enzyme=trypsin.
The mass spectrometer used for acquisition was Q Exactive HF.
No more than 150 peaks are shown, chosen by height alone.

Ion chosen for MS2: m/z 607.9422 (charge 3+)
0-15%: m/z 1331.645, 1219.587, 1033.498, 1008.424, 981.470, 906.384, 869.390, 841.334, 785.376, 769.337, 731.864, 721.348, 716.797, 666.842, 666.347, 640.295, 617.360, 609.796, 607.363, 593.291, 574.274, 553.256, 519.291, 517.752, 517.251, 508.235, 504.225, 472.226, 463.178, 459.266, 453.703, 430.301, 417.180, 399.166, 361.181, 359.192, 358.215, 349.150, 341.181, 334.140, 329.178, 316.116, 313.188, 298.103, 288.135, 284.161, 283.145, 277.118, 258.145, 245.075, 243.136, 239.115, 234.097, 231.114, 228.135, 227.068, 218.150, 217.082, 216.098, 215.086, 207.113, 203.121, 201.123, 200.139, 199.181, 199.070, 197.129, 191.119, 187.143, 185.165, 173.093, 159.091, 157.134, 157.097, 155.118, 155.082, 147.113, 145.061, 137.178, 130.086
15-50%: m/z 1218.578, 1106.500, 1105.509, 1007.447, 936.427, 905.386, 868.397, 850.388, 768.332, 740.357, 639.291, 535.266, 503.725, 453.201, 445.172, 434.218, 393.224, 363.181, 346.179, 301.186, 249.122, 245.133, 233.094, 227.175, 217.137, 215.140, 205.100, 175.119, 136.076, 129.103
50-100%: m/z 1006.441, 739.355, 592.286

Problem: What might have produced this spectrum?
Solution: EDAFYTNLEFGTAGMR
Estimated confidence: 99%

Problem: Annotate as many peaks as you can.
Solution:
m/z 175.119: y1
m/z 363.181: y3
m/z 434.218: y4
m/z 535.266: y5
m/z 592.286: y6
m/z 739.355: y7
m/z 868.397: y8
m/z 245.075: b2
m/z 316.116: b3
m/z 463.178: b4
m/z 841.334: b7
m/z 517.251: y5-H2O
m/z 574.274: y6-H2O
m/z 288.135: y6-NH3(2+)
m/z 721.348: y7-H2O
m/z 850.388: y8-H2O
m/z 227.068: b2-H2O
m/z 298.103: b3-H2O
m/z 445.172: b4-H2O
m/z 217.082: a2
m/z 334.140: internal DAF
m/z 136.076: imm. Y
m/z 593.291: y6+i
m/z 740.357: y7+i
Further peaks fit a co-eluting peptide: SGLTMLIVTHEMDFAR, 3+, precursor 607.64. Ions: b2 145.061, b3 258.145, b4 359.192, y3 393.224, y5 639.291, y6 768.332, y7 905.386, y8 1006.441, y9 1105.509